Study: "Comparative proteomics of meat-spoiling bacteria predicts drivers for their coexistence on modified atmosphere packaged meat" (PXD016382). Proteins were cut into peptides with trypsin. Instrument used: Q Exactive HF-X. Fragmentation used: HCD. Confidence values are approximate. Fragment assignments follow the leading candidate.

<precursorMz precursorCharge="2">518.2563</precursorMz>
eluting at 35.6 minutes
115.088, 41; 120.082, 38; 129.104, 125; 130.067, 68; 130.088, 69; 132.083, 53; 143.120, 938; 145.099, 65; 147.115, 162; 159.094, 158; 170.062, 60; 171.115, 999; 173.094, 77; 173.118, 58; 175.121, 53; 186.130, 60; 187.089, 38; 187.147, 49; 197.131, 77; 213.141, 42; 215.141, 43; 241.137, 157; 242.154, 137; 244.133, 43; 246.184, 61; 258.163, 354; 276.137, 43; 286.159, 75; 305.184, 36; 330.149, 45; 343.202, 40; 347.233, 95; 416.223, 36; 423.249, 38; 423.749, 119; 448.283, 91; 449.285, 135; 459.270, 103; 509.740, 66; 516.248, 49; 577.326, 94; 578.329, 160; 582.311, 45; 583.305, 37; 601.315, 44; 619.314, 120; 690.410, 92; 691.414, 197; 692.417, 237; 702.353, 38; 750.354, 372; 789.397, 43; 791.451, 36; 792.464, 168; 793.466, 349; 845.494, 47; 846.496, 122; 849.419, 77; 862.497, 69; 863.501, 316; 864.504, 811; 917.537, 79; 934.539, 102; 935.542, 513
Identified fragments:
147.115: y1 +K
305.184: y3 +SA
619.314: y6 +GEQ
750.354: y7 +M
849.419: y8 +V
286.159: b2 +WV
129.104: y1-H2O
130.088: y1-NH3
416.223: y4-NH3
258.163: a2
509.740: precursor-NH3++
159.094: imm. W
Likeliest peptide: WVMGEQSAK
Confidence: confident, 99%
Next best: none in contention
Mods: none | Calculated mass: 1034.4855 Da | Matched intensity: 18% | Bonds covered: 5 of 8 | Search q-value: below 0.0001 | Order not fixed by the main ion series: G4-Q6, S7-A8
Another precursor seems to contribute: VAATLETTVK (2+, m/z 516.81): b2 171.115, b3 242.154, y2 246.184, b4 343.202, y3 347.233, y4 448.283, y5 577.326, y6 690.410, y8 862.497